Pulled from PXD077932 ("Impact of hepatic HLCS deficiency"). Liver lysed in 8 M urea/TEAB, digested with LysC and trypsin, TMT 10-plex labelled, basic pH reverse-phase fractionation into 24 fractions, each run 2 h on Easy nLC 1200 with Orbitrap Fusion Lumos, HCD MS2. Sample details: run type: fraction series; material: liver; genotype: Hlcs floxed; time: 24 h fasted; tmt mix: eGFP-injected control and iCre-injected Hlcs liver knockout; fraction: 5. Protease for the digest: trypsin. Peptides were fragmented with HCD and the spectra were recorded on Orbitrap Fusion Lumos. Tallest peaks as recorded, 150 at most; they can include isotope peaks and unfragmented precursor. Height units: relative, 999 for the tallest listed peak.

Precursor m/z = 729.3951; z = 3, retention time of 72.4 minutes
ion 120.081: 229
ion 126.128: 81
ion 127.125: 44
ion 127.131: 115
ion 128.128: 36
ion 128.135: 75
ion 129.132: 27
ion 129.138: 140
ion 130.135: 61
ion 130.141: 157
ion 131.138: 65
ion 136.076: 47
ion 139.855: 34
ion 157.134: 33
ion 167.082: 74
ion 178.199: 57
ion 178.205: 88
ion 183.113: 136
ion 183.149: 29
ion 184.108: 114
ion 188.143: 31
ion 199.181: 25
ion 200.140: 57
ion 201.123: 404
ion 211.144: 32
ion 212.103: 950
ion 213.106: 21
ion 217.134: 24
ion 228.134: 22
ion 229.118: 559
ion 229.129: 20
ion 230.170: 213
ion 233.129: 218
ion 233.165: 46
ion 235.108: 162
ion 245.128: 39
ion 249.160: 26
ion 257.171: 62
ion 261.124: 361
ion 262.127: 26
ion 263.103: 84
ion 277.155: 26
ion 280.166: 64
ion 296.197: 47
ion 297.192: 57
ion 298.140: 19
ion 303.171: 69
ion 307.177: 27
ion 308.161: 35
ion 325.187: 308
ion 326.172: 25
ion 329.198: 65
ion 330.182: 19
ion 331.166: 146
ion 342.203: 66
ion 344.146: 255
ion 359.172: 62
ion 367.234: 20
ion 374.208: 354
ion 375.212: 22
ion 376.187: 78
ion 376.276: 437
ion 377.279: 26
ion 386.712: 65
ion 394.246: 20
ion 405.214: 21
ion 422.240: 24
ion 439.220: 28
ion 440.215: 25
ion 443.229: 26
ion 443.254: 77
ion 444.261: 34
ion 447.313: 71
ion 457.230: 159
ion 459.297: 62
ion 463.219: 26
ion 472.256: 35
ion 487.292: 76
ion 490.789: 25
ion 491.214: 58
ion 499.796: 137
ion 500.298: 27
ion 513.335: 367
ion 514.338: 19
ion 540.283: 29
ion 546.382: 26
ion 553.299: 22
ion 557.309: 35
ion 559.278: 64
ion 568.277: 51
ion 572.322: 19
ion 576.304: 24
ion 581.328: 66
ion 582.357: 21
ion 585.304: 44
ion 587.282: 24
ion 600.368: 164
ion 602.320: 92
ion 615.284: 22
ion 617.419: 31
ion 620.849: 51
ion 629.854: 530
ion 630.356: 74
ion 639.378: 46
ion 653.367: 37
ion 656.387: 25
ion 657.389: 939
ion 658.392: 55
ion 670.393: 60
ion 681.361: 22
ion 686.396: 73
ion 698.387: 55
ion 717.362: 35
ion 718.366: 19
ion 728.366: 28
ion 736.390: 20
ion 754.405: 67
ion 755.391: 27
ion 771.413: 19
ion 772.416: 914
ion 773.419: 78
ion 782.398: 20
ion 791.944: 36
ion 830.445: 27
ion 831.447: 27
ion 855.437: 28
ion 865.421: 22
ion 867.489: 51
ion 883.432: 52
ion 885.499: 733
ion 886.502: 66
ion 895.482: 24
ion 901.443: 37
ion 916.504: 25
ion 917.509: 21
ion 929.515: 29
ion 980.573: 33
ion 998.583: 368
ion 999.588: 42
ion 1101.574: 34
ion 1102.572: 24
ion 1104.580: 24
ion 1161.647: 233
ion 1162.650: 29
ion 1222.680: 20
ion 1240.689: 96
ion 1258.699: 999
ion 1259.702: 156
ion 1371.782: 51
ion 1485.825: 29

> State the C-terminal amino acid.
K (lysine).

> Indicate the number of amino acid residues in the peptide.
Residues: 17.

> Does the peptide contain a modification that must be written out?
Yes. To be listed: a TMT 6/10/11-plex tag on K17.

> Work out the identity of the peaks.
120.081 [F immonium], 126.128 [reporter], 127.125 [reporter], 127.131 [reporter], 128.128 [reporter], 128.135 [reporter], 129.132 [reporter], 129.138 [reporter], 130.135 [reporter], 130.141 [reporter], 131.138 [reporter], 136.076 [Y immonium], 183.149 [internal LP-CO], 184.108 [internal PN-CO], 200.140 [internal NL-CO], 201.123 [a_2], 211.144 [internal LP], 212.103 [internal PN], 213.106 [internal PN M+1], 217.134 [internal FP-CO], 228.134 [internal NL], 229.118 [b_2], 230.170 [whole tag], 233.129 [internal PY-CO], 235.108 [internal DF-CO], 245.128 [internal FP], 249.160 [internal YL-CO], 257.171 [y_2++], 261.124 [internal PY], 262.127 [internal PY M+1], 263.103 [internal DF], 277.155 [internal YL], 325.187 [internal PNL], 329.198 [y_4++], 342.203 [b_3], 344.146 [internal DLD], 359.172 [internal FPN], 374.208 [internal LPY], 375.212 [internal LPY M+1], 376.187 [internal LDF], 376.276 [y_1], 377.279 [y_1 M+1], 386.712 [y_5++], 422.240 [internal PNLP], 439.220 [b_4-H2O], 443.254 [y_6++], 457.230 [b_4], 472.256 [internal FPNL], 487.292 [internal LPYL], 490.789 [y_7-H2O++], 491.214 [internal DLDF], 499.796 [y_7++], 500.298 [y_7++ M+1], 513.335 [y_2], 514.338 [y_2 M+1], 572.322 [y_8-H2O++], 581.328 [y_8++], 582.357 [y_3-H2O], 585.304 [internal PNLPY], 600.368 [y_3], 602.320 [internal PYLID], 620.849 [y_9-H2O++], 629.854 [y_9++], 630.356 [y_9++ M+1], 639.378 [y_4-H2O], 657.389 [y_4], 658.392 [y_4 M+1], 686.396 [y_10++], 698.387 [internal PNLPYL], 754.405 [y_5-H2O], 755.391 [y_5-NH3], 772.416 [y_5], 773.419 [y_5 M+1], 791.944 [y_12++], 867.489 [y_6-H2O], 885.499 [y_6], 886.502 [y_6 M+1], 980.573 [y_7-H2O], 998.583 [y_7], 999.588 [y_7 M+1], 1161.647 [y_8], 1162.650 [y_8 M+1], 1240.689 [y_9-H2O], 1258.699 [y_9], 1259.702 [y_9 M+1], 1371.782 [y_10], 1485.825 [y_11]

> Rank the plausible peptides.
LDLDFPNLPYLIDGSHK[TMT6plex] - confident

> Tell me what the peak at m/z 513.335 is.
m/z 513.335 is assigned as y_2, that is, the last 2 residues (HK), charge 1+.

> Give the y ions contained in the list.
y1, y2, y3, y4, y5, y6, y7, y8, y9, y10, y11 and y12.

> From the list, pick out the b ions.
b2, b3 and b4.

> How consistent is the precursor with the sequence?
The theoretical m/z is 729.3947, which gives an error of +0.6 ppm.